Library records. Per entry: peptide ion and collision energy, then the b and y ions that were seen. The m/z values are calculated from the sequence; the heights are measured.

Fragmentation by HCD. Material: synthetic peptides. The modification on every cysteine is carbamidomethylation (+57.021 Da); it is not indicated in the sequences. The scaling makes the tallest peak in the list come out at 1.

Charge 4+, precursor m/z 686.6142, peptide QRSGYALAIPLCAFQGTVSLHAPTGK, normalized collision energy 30
147.113 0.051 y1
204.134 0.026 y2
305.182 0.018 y3
332.164 0.025 b6^2
388.706 0.158 b7^2
402.235 0.342 y4
424.225 0.167 b8^2
455.261 0.043 y9^2
473.272 0.137 y5
534.296 0.054 y11^2
595.310 0.380 y17^3
598.325 0.023 y12^2
610.331 0.107 y6
633.005 0.038 y18^3
663.321 0.256 b6
671.859 0.046 y13^2
707.378 0.077 y14^2
723.415 0.045 y7
776.405 0.256 b7
787.393 0.276 y15^2
810.447 0.134 y8
820.430 0.093 y24^3
843.935 0.109 y16^2
847.441 1.000 b24^3
847.442 1.000 b8
892.462 0.912 y17^2
909.515 0.074 y9
949.004 0.024 y18^2
960.526 0.392 b9
1010.563 0.055 y10
1067.584 0.183 y11
1195.643 0.068 y12
1342.711 0.050 y13
1413.749 0.052 y14

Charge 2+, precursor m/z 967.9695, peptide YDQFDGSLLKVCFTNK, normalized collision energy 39
147.113 0.525 y1
261.156 0.774 y2
279.098 1.000 b2
362.203 0.676 y3
407.156 0.925 b3
509.272 0.437 y4
669.302 0.801 y5
768.371 0.604 y6
896.466 0.425 y7
1009.550 0.254 y8
1266.688 0.118 y11
1381.714 0.115 y12

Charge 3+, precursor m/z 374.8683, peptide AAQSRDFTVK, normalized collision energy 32
143.081 0.333 b2
147.113 1.000 y1
246.181 0.253 y2
271.140 0.006 b3
347.229 0.068 y3
426.732 0.153 y7^2
490.762 0.198 y8^2
494.297 0.081 y4
514.273 0.008 b5
526.280 0.245 y9^2
609.324 0.033 y5
629.300 0.017 b6
765.425 0.013 y6
776.369 0.010 b7
852.457 0.072 y7
980.516 0.006 y8

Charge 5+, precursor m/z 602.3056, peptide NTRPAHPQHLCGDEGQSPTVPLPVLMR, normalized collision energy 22
175.119 0.036 y1
306.159 0.020 y2
308.186 0.283 y5^2
339.178 0.013 b6^2
364.728 0.015 y6^2
413.254 0.654 y7^2
419.243 0.027 y3
462.789 0.077 y8^2
518.312 0.021 y4
520.263 0.045 b9^2
538.579 0.057 b14^3
557.587 0.037 b15^3
561.839 0.041 y10^2
576.805 0.030 b10^2
600.273 0.432 b16^3
615.365 0.899 y5
629.283 0.710 b17^3
656.820 0.031 b11^2
661.634 0.025 b18^3
677.348 0.047 b6
695.317 0.417 b19^3
728.340 0.066 b20^3
728.449 0.030 y6
742.844 0.041 b13^2
825.502 1.000 y7
899.906 0.156 b16^2
943.422 0.200 b17^2
1042.472 0.030 b19^2

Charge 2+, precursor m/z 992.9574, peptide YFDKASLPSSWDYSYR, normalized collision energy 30
175.119 0.027 y1
311.139 0.043 b2
338.182 0.009 y2
425.214 0.026 y3
426.166 0.085 b3
554.261 0.068 b4
588.278 0.156 y4
625.298 0.179 b5
703.305 0.031 y5
712.330 0.092 b6
780.378 0.103 y13^2
825.414 0.211 b7
837.892 0.067 y14^2
889.384 0.026 y6
911.426 0.019 y15^2
922.467 0.005 b8
976.416 0.032 y7
1063.448 0.040 y8
1160.501 1.000 y9
1273.585 0.129 y10
1360.617 0.281 y11
1397.637 0.016 b12
1431.654 0.191 y12
1559.749 0.014 y13
1674.776 0.014 y14

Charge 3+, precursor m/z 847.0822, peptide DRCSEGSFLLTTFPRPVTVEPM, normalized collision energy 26
150.058 0.069 y1
247.111 1.000 y2
376.154 0.031 y3
470.185 0.011 b8^2
526.727 0.046 b9^2
583.269 0.045 b10^2
633.793 0.030 b11^2
772.391 0.019 y7
884.428 0.016 b15^2
939.362 0.024 b8
982.488 0.029 b17^2
1025.545 0.072 y9
1033.012 0.044 b18^2
1052.447 0.033 b9
1082.546 0.164 b19^2
1147.068 0.958 b20^2
1172.613 0.034 y10

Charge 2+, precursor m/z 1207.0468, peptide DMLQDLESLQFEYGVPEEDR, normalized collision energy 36
175.119 0.365 y1
247.075 0.260 b2
290.146 0.159 y2
360.159 0.107 b3
419.188 0.082 y3
488.217 0.073 b4
603.244 0.057 b5
645.284 1.000 y5
801.374 0.313 y7
964.437 0.192 y8
1093.480 0.063 y9
1240.548 0.173 y10
1368.607 0.154 y11
1568.723 0.094 y13

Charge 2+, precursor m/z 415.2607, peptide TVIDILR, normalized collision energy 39
175.119 0.575 y1
201.123 0.394 b2
288.203 0.102 y2
314.207 0.025 b3
401.287 0.846 y3
516.314 0.541 y4
629.398 1.000 y5
728.466 0.053 y6